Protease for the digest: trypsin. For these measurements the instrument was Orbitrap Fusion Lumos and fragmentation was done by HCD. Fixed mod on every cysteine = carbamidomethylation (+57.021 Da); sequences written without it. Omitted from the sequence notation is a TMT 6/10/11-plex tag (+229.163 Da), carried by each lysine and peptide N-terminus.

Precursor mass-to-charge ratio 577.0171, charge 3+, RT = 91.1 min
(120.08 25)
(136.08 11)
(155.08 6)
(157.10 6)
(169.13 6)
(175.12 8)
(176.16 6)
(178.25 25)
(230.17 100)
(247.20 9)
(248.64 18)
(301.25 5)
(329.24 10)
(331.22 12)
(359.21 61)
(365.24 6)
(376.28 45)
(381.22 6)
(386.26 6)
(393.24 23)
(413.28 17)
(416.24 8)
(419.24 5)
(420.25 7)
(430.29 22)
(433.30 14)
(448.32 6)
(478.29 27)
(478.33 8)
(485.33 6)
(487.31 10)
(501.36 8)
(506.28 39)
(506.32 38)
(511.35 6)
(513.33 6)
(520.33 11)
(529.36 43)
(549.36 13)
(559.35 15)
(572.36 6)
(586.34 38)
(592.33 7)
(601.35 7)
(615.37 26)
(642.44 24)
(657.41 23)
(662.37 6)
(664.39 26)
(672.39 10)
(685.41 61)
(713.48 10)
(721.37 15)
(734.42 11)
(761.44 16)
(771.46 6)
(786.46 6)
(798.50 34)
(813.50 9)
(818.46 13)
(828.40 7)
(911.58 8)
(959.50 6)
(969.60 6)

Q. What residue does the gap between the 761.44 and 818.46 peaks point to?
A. Gap 57.02: glycine (G), residue mass 57.02.

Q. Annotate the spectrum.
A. 376.28 [y1+]; 433.30 [y2+]; 520.33 [y3+]; 664.39 [y5+]; 761.44 [y6+]; 381.22 [y6++]; 818.46 [y7+]; 416.24 [b2+]; 586.34 [b4+]; 685.41 [b5+]; 798.50 [b6+]; 911.58 [b7+]; 657.41 [a5+]; 230.17 [whole tag]

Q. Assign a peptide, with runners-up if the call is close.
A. GEIGVILGPSGSGK - secure, 98%

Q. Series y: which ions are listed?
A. y1, y2, y3, y5, y6 and y7.

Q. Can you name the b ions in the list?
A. b2, b4, b5, b6 and b7.

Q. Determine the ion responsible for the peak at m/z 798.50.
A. The peak at m/z 798.50 is b6+: the first 6 residues (GEIGVI), charge 1+.

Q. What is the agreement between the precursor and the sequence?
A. Computed m/z 577.0135, giving +6.2 ppm error.